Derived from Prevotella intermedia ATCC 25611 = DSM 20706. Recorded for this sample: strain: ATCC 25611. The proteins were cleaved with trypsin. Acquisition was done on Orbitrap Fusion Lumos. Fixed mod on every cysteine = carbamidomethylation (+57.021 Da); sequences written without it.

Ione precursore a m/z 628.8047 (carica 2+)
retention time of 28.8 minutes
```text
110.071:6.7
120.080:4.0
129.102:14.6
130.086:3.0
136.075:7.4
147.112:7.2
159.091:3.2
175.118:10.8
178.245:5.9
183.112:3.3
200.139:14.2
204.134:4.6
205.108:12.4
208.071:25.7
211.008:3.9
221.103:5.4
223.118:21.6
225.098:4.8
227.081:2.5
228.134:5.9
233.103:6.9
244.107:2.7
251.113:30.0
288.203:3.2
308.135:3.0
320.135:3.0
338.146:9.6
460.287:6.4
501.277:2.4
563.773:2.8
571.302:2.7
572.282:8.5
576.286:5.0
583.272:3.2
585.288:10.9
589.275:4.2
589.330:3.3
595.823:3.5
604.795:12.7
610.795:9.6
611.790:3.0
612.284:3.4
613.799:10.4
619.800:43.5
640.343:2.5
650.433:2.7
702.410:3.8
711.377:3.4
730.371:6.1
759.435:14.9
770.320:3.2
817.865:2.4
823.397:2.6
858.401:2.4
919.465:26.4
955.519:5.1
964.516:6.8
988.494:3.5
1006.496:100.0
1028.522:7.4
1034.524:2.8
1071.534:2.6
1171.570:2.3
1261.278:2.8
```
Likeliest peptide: (+26.02)-SHSCGLEATLR
Est. probability: 0.80
Runners-up: nothing close
Measured neutral mass: 1255.595 Da
Matched peaks: y1 = 175.118; y2 = 288.203; y4 = 460.287; y5 = 589.330; y6 = 702.410; y7 = 759.435; y8 = 919.465; y9 = 1006.496; y10(2+) = 572.282; b2 = 251.113; b3 = 338.146; y9-H2O = 988.494; y10-NH3(2+) = 563.773; b2-H2O = 233.103; b3-H2O = 320.135; a2 = 223.118; precursor-H2O(2+) = 619.800; internal-HS = 225.098; imm. H = 110.071